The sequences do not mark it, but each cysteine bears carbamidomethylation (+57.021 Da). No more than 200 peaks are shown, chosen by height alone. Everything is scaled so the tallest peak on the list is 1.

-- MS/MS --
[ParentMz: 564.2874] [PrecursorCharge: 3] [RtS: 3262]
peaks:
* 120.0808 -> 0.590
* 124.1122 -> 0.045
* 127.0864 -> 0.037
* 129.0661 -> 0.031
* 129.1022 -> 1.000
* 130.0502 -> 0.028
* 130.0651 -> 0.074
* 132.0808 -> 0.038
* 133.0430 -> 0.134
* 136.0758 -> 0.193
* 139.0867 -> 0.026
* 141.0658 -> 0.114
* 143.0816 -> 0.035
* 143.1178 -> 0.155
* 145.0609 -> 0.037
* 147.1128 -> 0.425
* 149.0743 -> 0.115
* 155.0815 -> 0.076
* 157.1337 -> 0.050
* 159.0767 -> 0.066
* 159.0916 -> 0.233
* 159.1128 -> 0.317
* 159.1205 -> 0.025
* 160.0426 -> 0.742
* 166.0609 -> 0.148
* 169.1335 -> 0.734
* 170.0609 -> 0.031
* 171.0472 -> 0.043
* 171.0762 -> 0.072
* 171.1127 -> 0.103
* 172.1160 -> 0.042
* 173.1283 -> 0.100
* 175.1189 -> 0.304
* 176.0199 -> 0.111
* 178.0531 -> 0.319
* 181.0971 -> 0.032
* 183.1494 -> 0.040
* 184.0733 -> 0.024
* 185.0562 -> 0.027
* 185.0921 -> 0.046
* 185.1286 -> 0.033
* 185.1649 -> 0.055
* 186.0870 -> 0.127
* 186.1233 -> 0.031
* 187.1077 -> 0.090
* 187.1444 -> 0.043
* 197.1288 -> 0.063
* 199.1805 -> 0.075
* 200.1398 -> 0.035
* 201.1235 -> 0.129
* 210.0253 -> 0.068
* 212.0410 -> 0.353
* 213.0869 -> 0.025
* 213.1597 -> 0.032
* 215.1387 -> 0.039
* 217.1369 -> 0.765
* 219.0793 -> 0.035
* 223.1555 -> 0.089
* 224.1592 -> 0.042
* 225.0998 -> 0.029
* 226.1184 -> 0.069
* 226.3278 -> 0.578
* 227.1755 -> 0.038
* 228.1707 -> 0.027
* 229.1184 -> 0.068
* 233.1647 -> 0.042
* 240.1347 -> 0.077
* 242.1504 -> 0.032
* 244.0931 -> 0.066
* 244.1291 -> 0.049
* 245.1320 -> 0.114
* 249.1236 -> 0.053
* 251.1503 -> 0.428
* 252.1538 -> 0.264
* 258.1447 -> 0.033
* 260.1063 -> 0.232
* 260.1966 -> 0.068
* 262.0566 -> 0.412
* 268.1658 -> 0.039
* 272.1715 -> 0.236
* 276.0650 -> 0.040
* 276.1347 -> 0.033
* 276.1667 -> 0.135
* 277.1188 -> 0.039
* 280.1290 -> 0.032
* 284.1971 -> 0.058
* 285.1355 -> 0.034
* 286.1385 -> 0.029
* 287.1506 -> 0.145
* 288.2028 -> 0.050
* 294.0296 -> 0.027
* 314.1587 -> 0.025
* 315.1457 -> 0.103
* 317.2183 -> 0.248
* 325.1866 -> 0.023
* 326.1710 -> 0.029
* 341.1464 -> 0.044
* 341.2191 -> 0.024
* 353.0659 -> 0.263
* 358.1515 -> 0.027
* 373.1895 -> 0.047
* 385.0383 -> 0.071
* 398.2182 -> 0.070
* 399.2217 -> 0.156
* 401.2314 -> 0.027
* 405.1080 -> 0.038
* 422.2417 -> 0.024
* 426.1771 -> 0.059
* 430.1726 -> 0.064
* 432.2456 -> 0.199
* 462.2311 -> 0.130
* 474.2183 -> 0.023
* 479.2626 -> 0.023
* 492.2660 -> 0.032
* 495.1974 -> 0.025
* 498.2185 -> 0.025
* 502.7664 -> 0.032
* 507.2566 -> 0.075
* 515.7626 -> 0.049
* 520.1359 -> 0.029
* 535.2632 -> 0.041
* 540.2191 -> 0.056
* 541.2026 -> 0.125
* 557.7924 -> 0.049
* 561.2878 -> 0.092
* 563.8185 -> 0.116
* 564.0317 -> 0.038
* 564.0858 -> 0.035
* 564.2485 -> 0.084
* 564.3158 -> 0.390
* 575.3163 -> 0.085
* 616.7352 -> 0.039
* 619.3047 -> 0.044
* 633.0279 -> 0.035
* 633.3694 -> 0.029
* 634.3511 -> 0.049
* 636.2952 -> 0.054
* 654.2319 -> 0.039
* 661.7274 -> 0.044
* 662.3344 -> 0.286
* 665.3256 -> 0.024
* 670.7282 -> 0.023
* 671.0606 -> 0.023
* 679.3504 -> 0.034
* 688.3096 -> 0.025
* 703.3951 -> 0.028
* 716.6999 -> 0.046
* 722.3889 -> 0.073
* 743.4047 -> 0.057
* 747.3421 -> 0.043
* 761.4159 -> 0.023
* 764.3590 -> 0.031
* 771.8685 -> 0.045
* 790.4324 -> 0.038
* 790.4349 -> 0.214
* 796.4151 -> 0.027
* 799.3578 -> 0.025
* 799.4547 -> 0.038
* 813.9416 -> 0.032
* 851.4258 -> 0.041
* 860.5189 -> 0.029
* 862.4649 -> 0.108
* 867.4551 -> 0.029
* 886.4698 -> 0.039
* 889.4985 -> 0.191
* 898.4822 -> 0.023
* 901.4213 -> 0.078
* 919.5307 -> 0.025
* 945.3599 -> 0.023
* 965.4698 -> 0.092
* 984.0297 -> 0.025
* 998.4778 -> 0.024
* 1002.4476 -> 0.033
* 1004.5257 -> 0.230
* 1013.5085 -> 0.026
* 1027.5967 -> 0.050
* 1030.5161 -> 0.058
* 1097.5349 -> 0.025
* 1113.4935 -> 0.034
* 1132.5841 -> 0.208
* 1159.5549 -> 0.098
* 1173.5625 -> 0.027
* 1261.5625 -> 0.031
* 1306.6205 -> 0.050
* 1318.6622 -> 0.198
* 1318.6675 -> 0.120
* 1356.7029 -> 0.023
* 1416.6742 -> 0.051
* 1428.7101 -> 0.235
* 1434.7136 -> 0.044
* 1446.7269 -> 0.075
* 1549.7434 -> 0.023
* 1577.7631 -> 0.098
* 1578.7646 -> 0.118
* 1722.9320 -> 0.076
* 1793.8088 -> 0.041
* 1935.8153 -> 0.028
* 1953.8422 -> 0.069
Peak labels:
147.11,y1+
260.20,y2+
317.22,y3+
159.11,y3++
432.25,y4+
561.29,y5+
662.33,y6+
790.43,y7+
889.50,y8+
1004.53,y9+
502.77,y9++
1132.58,y10+
1318.66,y11+
1446.73,y12+
1577.76,y13+
245.13,b2+
373.19,b3+
901.42,b7+
129.10,y1-H2O+
557.79,y10-H2O++
1428.71,y12-H2O+
764.36,b13-NH3++
217.14,a2+
286.14,int N(deam)GL
430.17,int WQD
474.22,int KTEN(deam)
159.09,imm W
1578.76,y13+ isotope
Match: IMQWQDVKTEN(deam)GLK (prob. 0.99)
PTMs: deamidation on N11
Molecular formula: C74H119N19O24S
Precursor error: +0.5 ppm
Backbone bonds with an ion: 13 of 13
Neutral mass: 1689.840 Da
Order not fixed by the main ion series: none

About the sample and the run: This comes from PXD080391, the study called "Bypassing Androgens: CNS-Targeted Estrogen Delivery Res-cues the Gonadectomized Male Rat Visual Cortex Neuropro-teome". Source species: Rattus norvegicus. The sample: strain: Brown Norway; material: visual cortex. Peptides were produced with trypsin as the protease. The experiment used Orbitrap Exploris 480 as its mass spectrometer.